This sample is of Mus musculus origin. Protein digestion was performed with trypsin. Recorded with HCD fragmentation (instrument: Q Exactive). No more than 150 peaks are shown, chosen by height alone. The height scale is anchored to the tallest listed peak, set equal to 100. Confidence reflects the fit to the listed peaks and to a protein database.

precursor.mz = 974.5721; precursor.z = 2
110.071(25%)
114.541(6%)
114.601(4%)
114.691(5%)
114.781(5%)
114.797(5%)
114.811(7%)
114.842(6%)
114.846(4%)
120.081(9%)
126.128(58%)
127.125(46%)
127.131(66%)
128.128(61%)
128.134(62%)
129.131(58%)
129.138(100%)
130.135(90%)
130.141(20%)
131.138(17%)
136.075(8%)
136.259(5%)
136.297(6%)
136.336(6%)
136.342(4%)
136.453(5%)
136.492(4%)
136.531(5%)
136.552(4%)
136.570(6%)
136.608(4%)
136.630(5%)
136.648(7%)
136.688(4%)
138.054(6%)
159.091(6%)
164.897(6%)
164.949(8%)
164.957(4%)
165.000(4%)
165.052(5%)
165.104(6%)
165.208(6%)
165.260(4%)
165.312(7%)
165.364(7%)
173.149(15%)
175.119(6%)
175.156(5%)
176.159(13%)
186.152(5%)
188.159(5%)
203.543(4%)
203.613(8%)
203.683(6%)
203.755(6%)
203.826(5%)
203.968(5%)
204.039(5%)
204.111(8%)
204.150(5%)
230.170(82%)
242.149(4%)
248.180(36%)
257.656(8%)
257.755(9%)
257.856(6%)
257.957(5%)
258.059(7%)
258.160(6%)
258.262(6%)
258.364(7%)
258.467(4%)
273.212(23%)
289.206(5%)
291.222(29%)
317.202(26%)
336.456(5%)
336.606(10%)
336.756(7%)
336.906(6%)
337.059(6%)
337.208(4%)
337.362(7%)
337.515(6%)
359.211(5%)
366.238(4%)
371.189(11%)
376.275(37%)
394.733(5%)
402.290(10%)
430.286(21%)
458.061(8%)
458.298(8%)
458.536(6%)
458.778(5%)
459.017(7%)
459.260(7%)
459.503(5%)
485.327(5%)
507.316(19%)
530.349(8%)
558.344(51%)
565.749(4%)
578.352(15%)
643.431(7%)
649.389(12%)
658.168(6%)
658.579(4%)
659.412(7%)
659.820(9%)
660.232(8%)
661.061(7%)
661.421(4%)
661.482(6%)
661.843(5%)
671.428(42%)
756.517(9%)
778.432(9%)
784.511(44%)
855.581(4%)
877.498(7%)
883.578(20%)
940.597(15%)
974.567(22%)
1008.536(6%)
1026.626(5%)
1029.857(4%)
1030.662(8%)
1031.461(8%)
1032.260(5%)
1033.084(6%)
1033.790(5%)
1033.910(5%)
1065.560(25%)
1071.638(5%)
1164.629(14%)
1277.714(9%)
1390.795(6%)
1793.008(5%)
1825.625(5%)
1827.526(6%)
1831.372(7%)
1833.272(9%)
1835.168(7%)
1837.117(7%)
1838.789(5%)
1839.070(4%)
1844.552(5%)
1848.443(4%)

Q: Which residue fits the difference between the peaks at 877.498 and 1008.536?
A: Between the peaks lies a gap of 131.038, matching methionine (M), for which the residue mass is 131.040.

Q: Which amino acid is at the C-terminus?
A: Lysine, i.e. K.

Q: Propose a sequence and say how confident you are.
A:
#1 [TMT6plex]-SLQLLVGMVEAAMK[TMT6plex] - 99%

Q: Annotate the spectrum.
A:
| m/z | ion |
|---|---|
| 126.128 | reporter |
| 127.125 | reporter |
| 127.131 | reporter |
| 128.128 | reporter |
| 128.134 | reporter |
| 129.131 | reporter |
| 129.138 | reporter |
| 130.135 | reporter |
| 130.141 | reporter |
| 131.138 | reporter |
| 230.170 | intact tag |
| 289.206 | a1+ |
| 317.202 | b1+ |
| 371.189 | internal-VEAA |
| 376.275 | y1+ |
| 402.290 | a2+ |
| 430.286 | b2+ |
| 507.316 | y2+ |
| 530.349 | a3+ |
| 558.344 | b3+ |
| 578.352 | y3+ |
| 643.431 | a4+ |
| 649.389 | y4+ |
| 671.428 | b4+ |
| 756.517 | a5+ |
| 778.432 | y5+ |
| 784.511 | b5+ |
| 855.581 | a6+ |
| 877.498 | y6+ |
| 883.578 | b6+ |
| 940.597 | b7+ |
| 974.567 | precursor++ |
| 1008.536 | y7+ |
| 1065.560 | y8+ |
| 1071.638 | b8+ |
| 1164.629 | y9+ |
| 1277.714 | y10+ |
| 1390.795 | y11+ |